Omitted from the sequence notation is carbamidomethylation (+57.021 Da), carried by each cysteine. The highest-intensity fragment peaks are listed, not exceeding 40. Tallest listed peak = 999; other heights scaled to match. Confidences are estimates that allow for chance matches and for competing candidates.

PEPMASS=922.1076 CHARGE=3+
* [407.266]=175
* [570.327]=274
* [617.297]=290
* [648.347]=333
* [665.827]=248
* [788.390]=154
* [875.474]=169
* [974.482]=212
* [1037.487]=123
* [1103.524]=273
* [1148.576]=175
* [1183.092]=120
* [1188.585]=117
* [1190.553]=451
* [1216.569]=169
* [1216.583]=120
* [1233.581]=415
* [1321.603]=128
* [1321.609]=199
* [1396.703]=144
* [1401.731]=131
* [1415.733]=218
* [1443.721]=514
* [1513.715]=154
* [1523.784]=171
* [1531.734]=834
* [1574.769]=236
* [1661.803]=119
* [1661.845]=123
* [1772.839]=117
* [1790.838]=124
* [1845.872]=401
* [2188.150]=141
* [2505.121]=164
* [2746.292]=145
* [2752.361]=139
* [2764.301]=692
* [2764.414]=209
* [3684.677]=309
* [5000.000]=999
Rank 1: NSPHLVNLNEDPLMSECLMYFIK
How sure: 0.99
Close rivals: -
Modifications: only the fixed ones
Molecular formula: C122H190N30O37S3
Intensity explained: 62%
Backbone bonds with an ion: 11 of 22
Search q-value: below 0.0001
Annotated peaks: y3 +FIK (407.266), y4 +Y (570.327), y7 +CLM (974.482), y8 +E (1103.524), y9 +S (1190.553), y10 +M (1321.603), y12 +PL (1531.734), b6 (648.347), b8 +NL (875.474), b11 +NED (1233.581), b11 2+ (617.297), b12 2+ +P (665.827), b13 +L (1443.721), b14 +M (1574.769), b15 +S (1661.803), b16 +E (1790.838), b21 (2505.121), y12-H2O (1513.715), b11-NH3 (1216.569), b16-H2O (1772.839), a13 (1415.733), parent (2764.301)

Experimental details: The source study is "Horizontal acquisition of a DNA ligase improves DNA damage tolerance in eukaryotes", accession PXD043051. The sample derives from Adineta vaga. Conditions of this sample: material: whole animal soluble protein extract. The proteins underwent trypsin digestion. These spectra were measured on timsTOF Pro.